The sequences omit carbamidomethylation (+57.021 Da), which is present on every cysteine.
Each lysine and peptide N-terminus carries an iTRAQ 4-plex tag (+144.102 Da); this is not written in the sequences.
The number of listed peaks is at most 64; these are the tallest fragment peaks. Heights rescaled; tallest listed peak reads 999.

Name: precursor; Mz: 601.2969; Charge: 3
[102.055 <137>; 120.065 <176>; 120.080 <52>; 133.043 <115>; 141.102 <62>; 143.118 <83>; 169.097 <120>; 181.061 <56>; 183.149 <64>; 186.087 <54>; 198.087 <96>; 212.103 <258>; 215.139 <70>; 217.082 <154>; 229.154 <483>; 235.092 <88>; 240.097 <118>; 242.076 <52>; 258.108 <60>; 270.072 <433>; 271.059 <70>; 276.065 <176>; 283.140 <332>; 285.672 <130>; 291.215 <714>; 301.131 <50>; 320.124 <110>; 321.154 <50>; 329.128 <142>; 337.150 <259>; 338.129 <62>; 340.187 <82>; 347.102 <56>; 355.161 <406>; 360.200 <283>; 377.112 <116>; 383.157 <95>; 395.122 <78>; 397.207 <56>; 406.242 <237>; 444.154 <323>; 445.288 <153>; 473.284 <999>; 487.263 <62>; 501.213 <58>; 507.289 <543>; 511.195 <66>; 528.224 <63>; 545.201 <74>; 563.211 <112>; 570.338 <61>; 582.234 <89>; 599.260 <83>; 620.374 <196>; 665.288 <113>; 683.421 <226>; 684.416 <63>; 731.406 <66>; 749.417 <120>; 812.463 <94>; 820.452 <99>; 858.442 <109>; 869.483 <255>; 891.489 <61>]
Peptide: SQLPLEGLEQPACDT, very strong
Modifications: only the fixed ones; Chemical formula: C73[13C]3H124N19[15N]O28S; Calculated monoisotopic mass: 1800.8686 Da; Intensity explained: 43%; Bond coverage: 10 of 14; Protein: Serine/threonine-protein kinase MRCK beta (CDC42BPB, Q9Y5S2); Position in protein: 1697-1711
Fragment ions:
120.065  y1
235.092  y2
395.122  y3
563.211  y5
360.200  b2
473.284  b3
570.338  b4
683.421  b5
812.463  b6
869.483  b7
102.055  y1-H2O
217.082  y2-H2O
377.112  y3-H2O
545.201  y5-H2O
445.288  a3
329.128  internal PAC
337.150  internal EQP-H2O
340.187  internal PLE
347.102  internal ACD
355.161  internal EQP
397.207  internal PLEG
444.154  internal PACD
133.043  imm C(cam)

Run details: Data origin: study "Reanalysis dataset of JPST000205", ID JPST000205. Sampled organism(s): Homo sapiens. Experimental condition: strain: HCT116; material: cells; health: colorectal cancer; itraq mix: metastatic clone (116, 117) vs non-metastatic parent clone (114, 115). The protease here was trypsin. Spectra from LTQ Orbitrap Velos.